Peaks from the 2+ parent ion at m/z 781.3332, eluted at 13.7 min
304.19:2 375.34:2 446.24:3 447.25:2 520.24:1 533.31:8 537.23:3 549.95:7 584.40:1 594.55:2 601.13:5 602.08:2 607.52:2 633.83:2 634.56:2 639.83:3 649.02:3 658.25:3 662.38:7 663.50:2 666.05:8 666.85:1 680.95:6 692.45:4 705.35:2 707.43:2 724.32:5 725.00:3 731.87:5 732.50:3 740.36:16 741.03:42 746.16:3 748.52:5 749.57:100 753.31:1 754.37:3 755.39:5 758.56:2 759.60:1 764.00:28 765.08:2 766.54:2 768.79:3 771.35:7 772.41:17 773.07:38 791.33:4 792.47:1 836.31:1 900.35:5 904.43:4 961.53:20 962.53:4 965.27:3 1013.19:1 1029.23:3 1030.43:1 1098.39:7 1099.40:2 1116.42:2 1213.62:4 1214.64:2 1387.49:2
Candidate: NSM[Oxidation]DHGIEESAAER [secure, 99%]
Modified residues: oxidation on M3
Chemical formula: C60H96N20O27S
Monoisotopic mass: 1560.6474 Da
Mass error: +2.8 ppm
Bond coverage: 11 of 13
From protein: Chemotaxis protein CheA (cheA_1, A0A136WC50)
Neutral mass: 1560.652 Da
Stretches of unproven order: D4-H5, E13-R14
Labelled peaks:
mz,ion
304.19,y2 +ER
375.34,y3 +A
533.31,y5 +SA
662.38,y6 +E
791.33,y7 +E
904.43,y8 +I
961.53,y9 +G
1213.62,y11 +DH
607.52,y11++
680.95,y12++ +M[Oxidation]
724.32,y13++ +S
601.13,b5
658.25,b6 +G
771.35,b7 +I
900.35,b8 +E
1116.42,b10 +ES
753.31,b7-H2O
754.37,b7-NH3
1098.39,b10-H2O
772.41,p-H2O++
602.08,b5 isotope
663.50,y6 isotope
792.47,y7 isotope
962.53,y9 isotope
1214.64,y11 isotope

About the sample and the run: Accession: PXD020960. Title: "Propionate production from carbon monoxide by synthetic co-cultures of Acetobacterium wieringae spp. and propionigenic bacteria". Species in the dataset: Acetobacterium wieringae and Anaerotignum neopropionicum DSM 3847. Sample details: strain: Acetobacterium wieringae strain JM + Anaerotignum neopropionicum DSM 3847; material: cell pellet; treatment: carbon monoxide with 20 mM acetate; medium: basal medium with 1 mM formate, 0.1 g/L yeast extract, 20 mM acetate, CO/N2/CO2 (50:30:20) headspace; time: day 15; extract: SDS lysate, in-gel trypsin digest; fraction: gel slice 1. enzyme=trypsin. Acquisition: CID on LTQ Orbitrap. Low-resolution MS/MS; allow 0.5 m/z on fragment masses.